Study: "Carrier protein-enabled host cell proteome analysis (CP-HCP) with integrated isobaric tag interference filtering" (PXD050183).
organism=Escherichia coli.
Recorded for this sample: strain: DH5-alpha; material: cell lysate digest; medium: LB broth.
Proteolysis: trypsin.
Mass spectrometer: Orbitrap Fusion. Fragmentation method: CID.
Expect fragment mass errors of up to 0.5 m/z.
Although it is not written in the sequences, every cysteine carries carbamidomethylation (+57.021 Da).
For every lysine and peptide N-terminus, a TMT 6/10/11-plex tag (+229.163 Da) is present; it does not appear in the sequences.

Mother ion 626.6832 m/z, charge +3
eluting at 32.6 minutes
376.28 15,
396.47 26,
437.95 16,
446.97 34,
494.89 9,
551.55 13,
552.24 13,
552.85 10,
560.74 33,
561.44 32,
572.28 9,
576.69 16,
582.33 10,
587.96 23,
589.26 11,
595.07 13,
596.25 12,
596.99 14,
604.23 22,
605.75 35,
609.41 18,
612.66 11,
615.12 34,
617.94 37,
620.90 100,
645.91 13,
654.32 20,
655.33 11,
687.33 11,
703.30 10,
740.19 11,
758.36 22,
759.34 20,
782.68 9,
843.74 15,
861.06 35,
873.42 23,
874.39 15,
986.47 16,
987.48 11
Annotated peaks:
396.47 → b5^2+
446.97 → b6^2+
560.74 → b8^2+
612.66 → y11^2+
620.90 → parent-18^3+
645.91 → b10^2+
654.32 → b4
687.33 → y6
703.30 → b11^2+
758.36 → y7
873.42 → y8
874.39 → y8 isotope
986.47 → y9
987.48 → y9 isotope
Peptide candidates:
  VPVEHTLDAVNIADR, 0.99
Monoisotopic mass: 1877.0210 Da
Intensity explained: 43%
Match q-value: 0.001